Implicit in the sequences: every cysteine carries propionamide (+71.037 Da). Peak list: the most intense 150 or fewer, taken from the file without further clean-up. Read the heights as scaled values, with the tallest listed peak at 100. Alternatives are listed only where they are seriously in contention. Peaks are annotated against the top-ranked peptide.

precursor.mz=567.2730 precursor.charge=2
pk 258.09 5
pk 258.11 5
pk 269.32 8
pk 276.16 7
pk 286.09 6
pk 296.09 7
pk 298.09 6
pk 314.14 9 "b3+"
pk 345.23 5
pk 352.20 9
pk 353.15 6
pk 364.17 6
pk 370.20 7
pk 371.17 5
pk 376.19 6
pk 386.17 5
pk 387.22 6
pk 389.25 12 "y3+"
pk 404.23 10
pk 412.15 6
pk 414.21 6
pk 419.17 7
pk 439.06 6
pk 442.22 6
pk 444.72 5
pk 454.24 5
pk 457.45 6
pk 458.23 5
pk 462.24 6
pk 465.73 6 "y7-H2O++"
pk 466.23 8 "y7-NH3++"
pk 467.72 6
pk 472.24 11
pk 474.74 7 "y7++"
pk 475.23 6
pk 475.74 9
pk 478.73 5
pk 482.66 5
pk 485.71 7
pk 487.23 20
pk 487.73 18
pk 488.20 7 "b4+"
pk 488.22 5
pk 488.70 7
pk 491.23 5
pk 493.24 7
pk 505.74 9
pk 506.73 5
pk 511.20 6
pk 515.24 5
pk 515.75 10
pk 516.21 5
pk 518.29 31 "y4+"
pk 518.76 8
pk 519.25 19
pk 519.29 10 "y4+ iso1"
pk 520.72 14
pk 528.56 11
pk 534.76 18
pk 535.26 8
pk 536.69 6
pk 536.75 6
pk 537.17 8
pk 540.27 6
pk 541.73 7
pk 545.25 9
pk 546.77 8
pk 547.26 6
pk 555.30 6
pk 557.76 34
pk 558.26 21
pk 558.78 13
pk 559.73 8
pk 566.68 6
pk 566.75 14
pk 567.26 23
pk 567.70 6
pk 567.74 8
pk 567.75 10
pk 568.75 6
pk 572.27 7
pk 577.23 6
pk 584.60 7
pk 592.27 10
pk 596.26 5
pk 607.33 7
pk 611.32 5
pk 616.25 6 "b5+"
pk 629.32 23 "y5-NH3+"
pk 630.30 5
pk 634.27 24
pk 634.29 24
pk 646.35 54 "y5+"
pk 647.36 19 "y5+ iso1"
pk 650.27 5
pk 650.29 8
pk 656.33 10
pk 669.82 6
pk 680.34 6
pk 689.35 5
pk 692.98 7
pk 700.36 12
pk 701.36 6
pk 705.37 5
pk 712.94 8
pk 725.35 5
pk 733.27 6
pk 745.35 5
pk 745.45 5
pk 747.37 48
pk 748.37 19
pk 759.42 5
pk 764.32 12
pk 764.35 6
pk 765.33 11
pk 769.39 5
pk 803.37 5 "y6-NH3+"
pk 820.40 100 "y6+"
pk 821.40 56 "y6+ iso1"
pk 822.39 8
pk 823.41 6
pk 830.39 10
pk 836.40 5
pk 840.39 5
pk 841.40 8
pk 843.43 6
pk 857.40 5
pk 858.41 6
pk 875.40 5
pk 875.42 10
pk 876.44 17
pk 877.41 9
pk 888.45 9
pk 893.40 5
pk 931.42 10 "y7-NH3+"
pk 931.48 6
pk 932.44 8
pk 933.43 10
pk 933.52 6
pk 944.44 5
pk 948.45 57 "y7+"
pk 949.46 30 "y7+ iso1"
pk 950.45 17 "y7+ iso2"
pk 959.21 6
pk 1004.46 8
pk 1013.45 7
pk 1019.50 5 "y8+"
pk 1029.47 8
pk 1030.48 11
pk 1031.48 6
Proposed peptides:
#1 NAQCQETIR - confident
Molecular formula: C44H76N16O17S | Monoisotopic mass: 1132.5295 Da | Error: +1.7 ppm | Intensity explained: 30% | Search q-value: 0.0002 | Termini: one end was not made by the enzyme | Order taken from the database: T7-R9

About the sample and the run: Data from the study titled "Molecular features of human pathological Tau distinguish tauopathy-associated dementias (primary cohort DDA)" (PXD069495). The sample was prepared from Homo sapiens. Recorded for this sample: material: cerebral cortex; clinical group: Alzheimer disease; extract: sarkosyl-insoluble fraction. Digestion protease: trypsin. The instrument in this experiment was timsTOF Pro.